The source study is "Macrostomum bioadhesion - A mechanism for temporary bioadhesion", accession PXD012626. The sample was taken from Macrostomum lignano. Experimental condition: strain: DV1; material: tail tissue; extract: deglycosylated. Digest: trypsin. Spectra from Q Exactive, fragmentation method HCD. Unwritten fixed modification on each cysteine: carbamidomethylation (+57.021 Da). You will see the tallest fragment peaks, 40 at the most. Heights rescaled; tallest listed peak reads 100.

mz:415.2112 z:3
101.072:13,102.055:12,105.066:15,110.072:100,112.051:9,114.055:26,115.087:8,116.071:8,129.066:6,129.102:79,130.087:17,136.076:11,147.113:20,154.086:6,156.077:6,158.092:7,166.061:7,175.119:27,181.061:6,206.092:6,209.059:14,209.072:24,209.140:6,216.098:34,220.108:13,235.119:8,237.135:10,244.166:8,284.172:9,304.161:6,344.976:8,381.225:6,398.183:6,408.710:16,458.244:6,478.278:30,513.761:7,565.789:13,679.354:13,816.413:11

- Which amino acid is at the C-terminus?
  Lysine (K).

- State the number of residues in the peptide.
  It contains 11 residues.

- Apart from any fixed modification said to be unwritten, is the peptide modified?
  Yes, modified as follows: acetylation on the N-terminus.

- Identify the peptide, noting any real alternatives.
  1. [+42.0106]-ASQVHSNPPHK - 99%

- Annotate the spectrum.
  y1 = 147.113; y2 = 284.172; y3 = 381.225; y4 = 478.278; y6 = 679.354; y7 = 816.413; y7^2 = 408.710; y8^2 = 458.244; y10^2 = 565.789; b1 = 114.055; y1-H2O = 129.102; y1-NH3 = 130.087; y9-NH3^2 = 513.761; int VH-CO = 209.140; int SQ = 216.098; int PH = 235.119; int VH = 237.135; immonium Q = 101.072; immonium H = 110.072

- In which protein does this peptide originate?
  Uncharacterized protein (BOX15_Mlig004305g1, A0A267G6B5), residues 2 to 12; number of other genes with the same peptide: 1.